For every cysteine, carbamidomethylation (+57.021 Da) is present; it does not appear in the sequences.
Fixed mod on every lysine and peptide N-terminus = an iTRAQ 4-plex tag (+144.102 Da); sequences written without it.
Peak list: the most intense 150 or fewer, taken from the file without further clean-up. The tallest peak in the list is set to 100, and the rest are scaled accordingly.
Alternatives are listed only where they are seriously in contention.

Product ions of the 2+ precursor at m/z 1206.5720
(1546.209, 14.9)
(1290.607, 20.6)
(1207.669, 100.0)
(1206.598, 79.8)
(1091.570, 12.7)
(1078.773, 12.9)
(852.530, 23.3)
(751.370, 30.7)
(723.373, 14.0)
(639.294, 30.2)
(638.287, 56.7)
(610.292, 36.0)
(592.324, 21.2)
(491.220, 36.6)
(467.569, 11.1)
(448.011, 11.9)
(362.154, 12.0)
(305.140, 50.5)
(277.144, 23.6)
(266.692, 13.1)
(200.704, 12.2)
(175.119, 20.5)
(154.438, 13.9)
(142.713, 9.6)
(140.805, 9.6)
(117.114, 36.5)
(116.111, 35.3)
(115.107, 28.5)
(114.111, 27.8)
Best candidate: CWFLAWNPSGTLLASCGGDR, good, 90%
Share of listed intensity explained: 56%
Protein match: Probable cytosolic iron-sulfur protein assembly protein CIAO1 (Ciao1, Q99KN2)
Location: 19-38
Order taken from the database: A5-N7, P8-D19
Assigned peaks: y1 +R 175.119, y13 1290.607, b1 +C 305.140, b2 +W 491.220, b3 +F 638.287, b4 +L 751.370, a1 277.144, a3 610.292, a4 723.373, reporter ion 114.111, reporter ion 115.107, reporter ion 116.111, reporter ion 117.114, b3 M+1 639.294

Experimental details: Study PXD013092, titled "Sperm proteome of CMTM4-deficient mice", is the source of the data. organism=Mus musculus. Conditions of this sample: material: sperm; itraq mix: Cmtm4 knockout and wild type. Digested with trypsin. Tandem mass spectra were obtained on Q Exactive.